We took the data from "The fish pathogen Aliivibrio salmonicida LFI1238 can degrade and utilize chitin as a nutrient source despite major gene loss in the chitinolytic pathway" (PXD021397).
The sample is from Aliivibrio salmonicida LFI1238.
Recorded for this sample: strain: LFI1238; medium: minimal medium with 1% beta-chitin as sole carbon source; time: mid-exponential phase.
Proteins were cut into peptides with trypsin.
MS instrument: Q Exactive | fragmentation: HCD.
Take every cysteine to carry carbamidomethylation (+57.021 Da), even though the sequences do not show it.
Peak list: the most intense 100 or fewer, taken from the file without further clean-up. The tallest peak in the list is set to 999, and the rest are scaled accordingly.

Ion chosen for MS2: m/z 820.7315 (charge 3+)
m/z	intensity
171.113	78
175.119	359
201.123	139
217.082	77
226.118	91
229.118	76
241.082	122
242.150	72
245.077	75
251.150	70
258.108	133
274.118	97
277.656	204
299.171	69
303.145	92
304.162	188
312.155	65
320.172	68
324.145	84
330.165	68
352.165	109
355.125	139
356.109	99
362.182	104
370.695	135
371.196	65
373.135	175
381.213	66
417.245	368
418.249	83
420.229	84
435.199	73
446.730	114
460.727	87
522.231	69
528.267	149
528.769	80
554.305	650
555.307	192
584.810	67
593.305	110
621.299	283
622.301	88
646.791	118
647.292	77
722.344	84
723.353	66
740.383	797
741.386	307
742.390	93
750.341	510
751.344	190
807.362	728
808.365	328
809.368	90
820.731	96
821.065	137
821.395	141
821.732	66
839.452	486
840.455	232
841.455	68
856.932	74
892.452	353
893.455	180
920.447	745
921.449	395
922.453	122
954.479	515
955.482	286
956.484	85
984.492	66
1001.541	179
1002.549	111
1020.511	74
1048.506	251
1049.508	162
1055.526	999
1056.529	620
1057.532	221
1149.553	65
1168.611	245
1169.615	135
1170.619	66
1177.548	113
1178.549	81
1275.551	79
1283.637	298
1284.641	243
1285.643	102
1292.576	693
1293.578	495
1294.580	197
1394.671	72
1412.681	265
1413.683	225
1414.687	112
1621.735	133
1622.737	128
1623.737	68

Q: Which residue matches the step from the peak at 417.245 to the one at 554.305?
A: The residue matching the gap of 137.060 is histidine (H), residue mass 137.059.

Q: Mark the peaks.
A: 171.113 [int GL]; 175.119 [y1]; 201.123 [int VE-CO]; 217.082 [int TD]; 229.118 [int VE]; 242.150 [int LQ]; 245.077 [int ED]; 251.150 [int HL]; 258.108 [int QE]; 277.656 [y4^2]; 299.171 [int GLQ]; 303.145 [b2-NH3]; 304.162 [y2]; 312.155 [int DIT-H2O]; 320.172 [b2]; 324.145 [int WH]; 330.165 [int DIT]; 355.125 [int QED-H2O]; 362.182 [y5-NH3^2]; 370.695 [y5^2]; 371.196 [y5^2 iso1]; 373.135 [int QED]; 417.245 [y3]; 418.249 [y3 iso1]; 420.229 [y6^2]; 435.199 [b3]; 460.727 [b8^2]; 522.231 [b4]; 528.267 [y8^2]; 528.769 [y8^2 iso1]; 554.305 [y4]; 555.307 [y4 iso1]; 584.810 [y9^2]; 593.305 [a5]; 621.299 [b5]; 622.301 [b5 iso1]; 646.791 [b11^2]; 647.292 [b11^2 iso1]; 722.344 [a6]; 723.353 [a6 iso1]; 740.383 [y5]; 741.386 [y5 iso1]; 742.390 [y5 iso2]; 750.341 [b6]; 751.344 [b6 iso1]; 807.362 [b7]; 808.365 [b7 iso1]; 809.368 [b7 iso2]; 820.731 [precursor^3]; 821.065 [precursor^3 iso1]; 821.395 [precursor^3 iso2]; 821.732 [precursor^3 iso3]; 839.452 [y6]; 840.455 [y6 iso1]; 841.455 [y6 iso2]; 892.452 [a8]; 893.455 [a8 iso1]; 920.447 [b8]; 921.449 [b8 iso1]; 922.453 [b8 iso2]; 954.479 [y7]; 955.482 [y7 iso1]; 956.484 [y7 iso2]; 1020.511 [a9]; 1048.506 [b9]; 1049.508 [b9 iso1]; 1055.526 [y8]; 1056.529 [y8 iso1]; 1057.532 [y8 iso2]; 1149.553 [a10]; 1168.611 [y9]; 1169.615 [y9 iso1]; 1170.619 [y9 iso2]; 1177.548 [b10]; 1178.549 [b10 iso1]; 1275.551 [b11-NH3]; 1283.637 [y10]; 1284.641 [y10 iso1]; 1285.643 [y10 iso2]; 1292.576 [b11]; 1293.578 [b11 iso1]; 1294.580 [b11 iso2]; 1394.671 [y11-H2O]; 1412.681 [y11]; 1413.683 [y11 iso1]; 1414.687 [y11 iso2]; 1621.735 [b14]; 1622.737 [b14 iso1]; 1623.737 [b14 iso2]

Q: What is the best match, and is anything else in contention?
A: YRDSVEGLQEDITDVWHLER (firm)